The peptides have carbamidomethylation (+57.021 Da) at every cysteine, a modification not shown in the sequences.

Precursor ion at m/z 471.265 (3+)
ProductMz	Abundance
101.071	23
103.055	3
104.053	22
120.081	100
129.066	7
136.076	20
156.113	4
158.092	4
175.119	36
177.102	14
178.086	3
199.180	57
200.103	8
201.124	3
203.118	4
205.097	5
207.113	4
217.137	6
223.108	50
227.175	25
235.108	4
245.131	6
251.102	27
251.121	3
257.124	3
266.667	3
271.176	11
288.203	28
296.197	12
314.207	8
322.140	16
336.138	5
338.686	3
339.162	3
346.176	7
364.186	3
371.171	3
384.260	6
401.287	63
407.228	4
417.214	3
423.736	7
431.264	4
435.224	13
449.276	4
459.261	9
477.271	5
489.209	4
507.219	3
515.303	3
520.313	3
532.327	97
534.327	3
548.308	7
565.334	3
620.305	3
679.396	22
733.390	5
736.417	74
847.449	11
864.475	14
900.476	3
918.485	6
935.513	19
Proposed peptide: IISYAQGFMLLR, 99%
Modifications: none
Elemental formula: C66H106N16O16S
Monoisotopic mass: 1410.7693 Da
Share of listed intensity explained: 92%
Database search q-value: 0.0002
Protein: 6-phosphogluconate dehydrogenase, decarboxylating (Pgd, Q9DCD0)
Location: 332-343
Order not shown by the fragments: none
Marked peaks:
175.119: y(1)
288.203: y(2)
401.287: y(3)
532.327: y(4)
266.667: y(4)++
679.396: y(5)
736.417: y(6)
864.475: y(7)
935.513: y(8)
227.175: b(2)
314.207: b(3)
477.271: b(4)
548.308: b(5)
733.390: b(7)
158.092: y(1)-NH3
271.176: y(2)-NH3
384.260: y(3)-NH3
515.303: y(4)-NH3
847.449: y(7)-NH3
918.485: y(8)-NH3
296.197: b(3)-H2O
459.261: b(4)-H2O
199.180: a(2)
449.276: a(4)
520.313: a(5)
177.102: int. GF-CO
200.103: int. AQ
201.124: int. IS
205.097: int. GF
207.113: int. YA-CO
217.137: int. ML-CO
223.108: int. SY-CO
235.108: int. YA
245.131: int. ML
251.102: int. SY
257.124: int. AQG
322.140: int. SYA
336.138: int. GFM
346.176: int. ISY-H2O
364.186: int. ISY
435.224: int. ISYA
101.071: imm. Q
104.053: imm. M
120.081: imm. F
136.076: imm. Y

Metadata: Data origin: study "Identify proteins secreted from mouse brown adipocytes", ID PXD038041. In terms of species, the sample is from Mus musculus. Conditions of this sample: strain: immortalized brown preadipocytes; material: conditioned medium of differentiated brown adipocytes; medium: serum-free medium, 24 h; extract: 3-kDa concentrated secreted proteins, in-gel tryptic digest. Protease for the digest: trypsin. Acquisition instrument: Q Exactive.